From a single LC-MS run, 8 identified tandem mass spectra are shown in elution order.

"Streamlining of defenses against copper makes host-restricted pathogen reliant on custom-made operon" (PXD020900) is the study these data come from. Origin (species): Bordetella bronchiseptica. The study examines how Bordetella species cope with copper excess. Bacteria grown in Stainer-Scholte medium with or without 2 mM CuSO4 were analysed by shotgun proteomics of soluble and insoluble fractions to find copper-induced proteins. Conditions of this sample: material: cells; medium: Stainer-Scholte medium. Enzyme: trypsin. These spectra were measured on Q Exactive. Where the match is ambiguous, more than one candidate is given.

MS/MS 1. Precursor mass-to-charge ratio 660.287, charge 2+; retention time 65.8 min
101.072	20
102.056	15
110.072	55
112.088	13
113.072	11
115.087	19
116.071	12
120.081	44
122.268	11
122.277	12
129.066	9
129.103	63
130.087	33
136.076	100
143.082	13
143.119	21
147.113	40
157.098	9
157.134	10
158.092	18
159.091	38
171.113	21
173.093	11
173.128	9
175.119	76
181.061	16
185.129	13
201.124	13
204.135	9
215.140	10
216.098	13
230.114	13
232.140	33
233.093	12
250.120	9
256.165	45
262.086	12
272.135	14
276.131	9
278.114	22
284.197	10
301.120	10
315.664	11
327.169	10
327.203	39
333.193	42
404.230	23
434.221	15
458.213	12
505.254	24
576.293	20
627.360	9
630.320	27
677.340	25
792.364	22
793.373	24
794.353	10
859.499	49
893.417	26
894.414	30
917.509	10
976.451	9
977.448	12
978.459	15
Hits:
1) YNM[Oxidation]TDTAAAMGR as its M+2 isotope - near certain
Formula: C52H84N16O20S2
Order not fixed by the main ion series: Y1-N2, A9-M10
Ions assigned: 112.09 = imm(R-NH3), 136.08 = imm(Y), 158.09 = y1-NH3, 175.12 = y1, 232.14 = y2, 250.12 = a2, 278.11 = b2, 434.22 = y4, 505.25 = y5, 576.29 = y6, 677.34 = y7, 792.36 = y8, 793.37 = y8 13C, 893.42 = y9, 894.41 = y9 13C, 976.45 = y10-CH4SO, 977.45 = y10-CH4SO 13C, 978.46 = y10-CH4SO 13C2

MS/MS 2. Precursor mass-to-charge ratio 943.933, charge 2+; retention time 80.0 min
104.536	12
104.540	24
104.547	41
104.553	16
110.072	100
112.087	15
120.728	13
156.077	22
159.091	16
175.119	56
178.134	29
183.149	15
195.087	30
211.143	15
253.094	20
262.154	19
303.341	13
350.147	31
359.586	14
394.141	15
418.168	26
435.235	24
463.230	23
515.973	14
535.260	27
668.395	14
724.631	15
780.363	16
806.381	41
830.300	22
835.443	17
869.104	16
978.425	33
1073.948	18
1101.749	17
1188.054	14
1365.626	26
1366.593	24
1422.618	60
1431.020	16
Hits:
1) LPDHGGTTQGDAAESWSR as its M+2 isotope - very likely
Formula: C78H117N25O30
Order not fixed by the main ion series: L1-P2, D3-H4, G6-Q9, G10-D11, A12-E14, S15-W16
Ions assigned: 110.07 = imm(H), 112.09 = imm(R-NH3), 159.09 = imm(W), 175.12 = y1, 183.15 = a2, 195.09 = internal HG, 211.14 = b2, 253.09 = internal DH, 262.15 = y2, 350.15 = internal PDH, 435.24 = a4, 463.23 = b4, 535.26 = y4, 806.38 = y7, 978.43 = y9, 1365.63 = y13, 1422.62 = y14

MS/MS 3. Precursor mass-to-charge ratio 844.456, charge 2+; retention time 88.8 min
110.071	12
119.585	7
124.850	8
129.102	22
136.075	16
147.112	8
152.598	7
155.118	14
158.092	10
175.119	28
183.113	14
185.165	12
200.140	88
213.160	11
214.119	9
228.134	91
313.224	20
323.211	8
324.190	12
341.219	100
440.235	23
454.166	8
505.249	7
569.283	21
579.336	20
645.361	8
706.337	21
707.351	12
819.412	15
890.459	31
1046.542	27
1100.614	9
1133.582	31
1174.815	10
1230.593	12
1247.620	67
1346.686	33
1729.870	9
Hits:
1) NLLVNSGVALHEGHAR as its M+1 isotope - near certain
Formula: C72H119N25O22
Order not fixed by the main ion series: N1-L2, G7-V8, G13-A15
Ions assigned: 110.07 = imm(H), 158.09 = y1-NH3, 175.12 = y1, 185.17 = internal LV-CO, 200.14 = a2, 213.16 = internal LV, 214.12 = internal VN, 228.13 = b2, 313.22 = a3, 323.21 = b3-H2O, 324.19 = b3-NH3, 341.22 = b3, 440.24 = y4, 569.28 = y5, 706.34 = y6, 819.41 = y7, 890.46 = y8, 1046.54 = y10, 1100.61 = b11-H2O, 1133.58 = y11, 1230.59 = y12-NH3, 1247.62 = y12, 1346.69 = y13

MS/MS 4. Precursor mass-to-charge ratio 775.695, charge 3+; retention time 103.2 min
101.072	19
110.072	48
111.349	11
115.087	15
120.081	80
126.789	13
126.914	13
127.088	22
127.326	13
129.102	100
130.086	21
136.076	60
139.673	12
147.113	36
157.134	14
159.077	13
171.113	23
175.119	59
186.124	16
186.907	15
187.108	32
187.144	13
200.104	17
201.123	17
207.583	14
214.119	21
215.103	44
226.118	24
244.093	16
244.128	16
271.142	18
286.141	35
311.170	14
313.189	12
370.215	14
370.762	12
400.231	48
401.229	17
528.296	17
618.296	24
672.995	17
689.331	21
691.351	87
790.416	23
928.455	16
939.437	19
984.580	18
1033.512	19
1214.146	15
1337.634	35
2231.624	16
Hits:
1) AQKDHFSDGGTFDQVYQPQR as its M+1 isotope - very likely
Formula: C101H146N30O34
Order not fixed by the main ion series: A1-Q2, K3-F12, D13-Q14, P18-Q19
Ions assigned: 101.07 = imm(Q), 110.07 = imm(H), 120.08 = imm(F), 136.08 = imm(Y), 175.12 = y1, 200.10 = b2, 311.17 = b3-NH3, 400.23 = y3, 528.30 = y4, 689.33 = y12-H2O^2+, 691.35 = y5, 790.42 = y6, 1033.51 = y8

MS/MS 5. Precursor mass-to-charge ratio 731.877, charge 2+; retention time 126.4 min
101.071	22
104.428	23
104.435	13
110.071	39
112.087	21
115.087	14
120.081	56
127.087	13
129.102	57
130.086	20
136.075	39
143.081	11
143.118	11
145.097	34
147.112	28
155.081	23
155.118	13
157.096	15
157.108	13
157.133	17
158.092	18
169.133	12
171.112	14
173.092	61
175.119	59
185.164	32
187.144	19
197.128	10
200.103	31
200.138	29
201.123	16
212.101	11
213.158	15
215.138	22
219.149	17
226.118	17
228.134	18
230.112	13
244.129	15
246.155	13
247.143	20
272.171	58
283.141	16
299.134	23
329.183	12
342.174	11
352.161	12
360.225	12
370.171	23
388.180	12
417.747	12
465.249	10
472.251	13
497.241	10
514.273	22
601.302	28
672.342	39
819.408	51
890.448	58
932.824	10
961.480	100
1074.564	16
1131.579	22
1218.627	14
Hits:
1) TAASGIAAFASPNAGR as its M+1 isotope - near certain
Formula: C62H100N20O21
Order not fixed by the main ion series: T1-A2, P12-G15
Ions assigned: 112.09 = imm(R-NH3), 115.09 = internal AA-CO, 120.08 = imm(F), 143.08 = internal AA, 143.12 = internal GI-CO, 145.10 = a2, 155.08 = b2-H2O, 157.11 = y1-H2O, 158.09 = y1-NH3, 171.11 = internal GI, 173.09 = b2, 175.12 = y1, 212.10 = internal PN, 226.12 = b3-H2O, 230.11 = internal AAS, 244.13 = b3, 283.14 = internal PNA, 299.13 = internal SPN, 329.18 = internal ASGI, 370.17 = b5-H2O, 388.18 = b5, 497.24 = y5-NH3, 514.27 = y5, 601.30 = y6, 672.34 = y7, 819.41 = y8, 890.45 = y9, 961.48 = y10, 1074.56 = y11, 1131.58 = y12, 1218.63 = y13

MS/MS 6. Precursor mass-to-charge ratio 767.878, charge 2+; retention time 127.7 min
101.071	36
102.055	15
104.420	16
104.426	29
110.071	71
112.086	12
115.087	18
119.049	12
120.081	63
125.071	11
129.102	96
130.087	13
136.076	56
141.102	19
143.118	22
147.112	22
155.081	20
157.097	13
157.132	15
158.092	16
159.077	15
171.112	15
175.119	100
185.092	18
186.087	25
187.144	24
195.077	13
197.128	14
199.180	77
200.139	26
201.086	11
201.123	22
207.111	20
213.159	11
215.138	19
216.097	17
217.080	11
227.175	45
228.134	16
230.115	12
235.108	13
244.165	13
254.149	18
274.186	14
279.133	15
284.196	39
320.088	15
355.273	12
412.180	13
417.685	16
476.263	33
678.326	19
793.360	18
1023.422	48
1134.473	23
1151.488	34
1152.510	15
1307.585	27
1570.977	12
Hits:
1) IIGVQTEDSDAMVR as its M+1 isotope - very likely
Formula: C63H108N18O24S
Order not fixed by the main ion series: Q5-D8, S9-D10, A11-M12
Ions assigned: 101.07 = imm(Q), 102.06 = imm(E), 112.09 = imm(R-NH3), 158.09 = y1-NH3, 175.12 = y1, 199.18 = a2, 227.18 = b2, 274.19 = y2, 284.20 = b3, 476.26 = y4, 678.33 = y6, 1134.47 = y10-NH3, 1151.49 = y10, 1307.59 = y12

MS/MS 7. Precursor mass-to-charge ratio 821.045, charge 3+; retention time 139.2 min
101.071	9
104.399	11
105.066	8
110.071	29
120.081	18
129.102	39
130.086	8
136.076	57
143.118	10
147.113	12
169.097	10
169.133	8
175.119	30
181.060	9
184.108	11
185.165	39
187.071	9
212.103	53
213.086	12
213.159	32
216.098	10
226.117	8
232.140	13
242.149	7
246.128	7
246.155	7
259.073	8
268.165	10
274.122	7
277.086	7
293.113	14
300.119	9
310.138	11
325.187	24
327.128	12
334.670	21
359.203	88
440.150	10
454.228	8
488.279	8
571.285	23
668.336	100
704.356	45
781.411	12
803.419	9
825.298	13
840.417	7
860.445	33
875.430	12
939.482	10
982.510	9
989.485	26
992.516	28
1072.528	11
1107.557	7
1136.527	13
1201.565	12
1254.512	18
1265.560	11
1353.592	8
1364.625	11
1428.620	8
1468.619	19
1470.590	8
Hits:
1) SQDTLVHDDDGAVDPNLPPDPSR as its M+1 isotope - very likely
Formula: C102H158N30O41
Order not fixed by the main ion series: S1-Q2, D3-A12, P15-L17, P19-D20, P21-S22
Ions assigned: 101.07 = imm(Q), 110.07 = imm(H), 175.12 = y1, 216.10 = b2, 300.12 = internal DPS, 310.14 = internal PPD, 325.19 = internal PNL, 327.13 = internal DPN, 334.67 = y6^2+, 359.20 = y3, 571.29 = y5, 668.34 = y6, 992.52 = y9, 1254.51 = b12, 1353.59 = b13, 1468.62 = b14

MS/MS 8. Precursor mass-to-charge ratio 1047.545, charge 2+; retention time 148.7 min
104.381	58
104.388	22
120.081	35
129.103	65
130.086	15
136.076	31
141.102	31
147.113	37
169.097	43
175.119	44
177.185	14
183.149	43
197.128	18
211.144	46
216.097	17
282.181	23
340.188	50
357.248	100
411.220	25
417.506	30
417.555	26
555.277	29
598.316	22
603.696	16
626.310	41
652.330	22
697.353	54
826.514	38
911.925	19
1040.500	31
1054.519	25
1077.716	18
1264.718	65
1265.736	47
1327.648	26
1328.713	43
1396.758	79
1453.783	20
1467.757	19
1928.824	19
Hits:
1) APIESGAAPAGSGSNGVEAIPIK as its M+1 isotope - very likely
Formula: C90H149N25O32
Order not fixed by the main ion series: A1-P2, S5-G6, P9-N15, G16-I20, P21-I22
Ions assigned: 129.10 = y1-H2O, 130.09 = y1-NH3, 141.10 = a2, 147.11 = y1, 169.10 = b2, 216.10 = internal SGA, 282.18 = b3, 340.19 = internal PIE, 357.25 = y3, 411.22 = b4, 555.28 = b6, 598.32 = a7, 626.31 = b7, 697.35 = b8, 826.51 = y8, 1396.76 = y15, 1467.76 = y16